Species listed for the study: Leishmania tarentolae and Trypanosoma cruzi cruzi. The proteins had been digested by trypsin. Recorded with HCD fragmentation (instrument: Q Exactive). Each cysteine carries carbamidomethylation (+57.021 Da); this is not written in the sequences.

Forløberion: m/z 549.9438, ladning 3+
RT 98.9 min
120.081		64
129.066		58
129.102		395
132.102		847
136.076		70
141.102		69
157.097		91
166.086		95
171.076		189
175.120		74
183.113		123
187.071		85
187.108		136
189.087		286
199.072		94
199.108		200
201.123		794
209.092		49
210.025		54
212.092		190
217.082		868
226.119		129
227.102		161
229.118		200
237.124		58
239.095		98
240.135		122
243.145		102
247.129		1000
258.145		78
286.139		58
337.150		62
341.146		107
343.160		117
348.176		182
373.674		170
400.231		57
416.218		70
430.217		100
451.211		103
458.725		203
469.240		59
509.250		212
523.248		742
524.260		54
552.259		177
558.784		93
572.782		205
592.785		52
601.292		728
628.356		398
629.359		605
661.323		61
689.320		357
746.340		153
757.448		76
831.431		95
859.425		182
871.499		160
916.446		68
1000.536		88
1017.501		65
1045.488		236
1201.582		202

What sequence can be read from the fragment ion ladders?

The neutral mass is 1646.810 Da for the 3+ precursor at m/z 549.9438.

For the y series, read from the C-terminus and start from water plus a proton (19.018):
y1 132.102: +113.084 = L/I
y2 247.129: +115.027 = D
y3 348.176: +101.047 = T
Delta (MH+ - last y): 1299.64 = residues left unassigned

Series: b; read from: N-terminus; start: a proton (1.007):
b? 451.211: +450.204 = residues left unassigned
b? 552.259: +101.048 = T
b? 689.320: +137.061 = H
b? 746.340: +57.020 = G
b? 859.425: +113.085 = L/I
b? 916.446: +57.021 = G
b? 1045.488: +129.042 = E
b? 1201.582: +156.094 = possibly R, or G + V

b 1201.582 plus y 348.176 differs from the neutral mass plus two protons by 99.07 = V

Partial sequence: {450.204}THGLGE{156.094}VTDL. L is written for L/I.

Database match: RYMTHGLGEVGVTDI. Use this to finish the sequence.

450.204: RYM, 450.205 by calculation
156.094: VG, 156.090 by calculation
The whole peptide comes to 1646.809 Da, against 1646.810 measured.

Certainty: 0.99
Fragment assignments: 129.102 (VG-CO internal); 132.102 (y1); 136.076 (imm Y); 157.097 (VG internal); 183.113 (VT-H2O internal); 187.071 (GE internal); 189.087 (TD-CO internal); 199.072 (TD-H2O internal); 201.123 (VT internal); 217.082 (TD internal); 229.118 (y2-H2O); 240.135 (GVT-H2O internal); 247.129 (y2); 258.145 (GVT internal); 286.139 (GEV internal); 343.160 (GEVG internal); 348.176 (y3); 373.674 (b6 2+); 430.217 (b7 2+); 451.211 (b3); 458.725 (b8 2+); 523.248 (b9 2+); 552.259 (b4); 572.782 (b10 2+); 592.785 (b11-NH3 2+); 601.292 (b11 2+); 661.323 (a5); 689.320 (b5); 746.340 (b6); 831.431 (a7); 859.425 (b7); 916.446 (b8); 1045.488 (b9); 1201.582 (b11)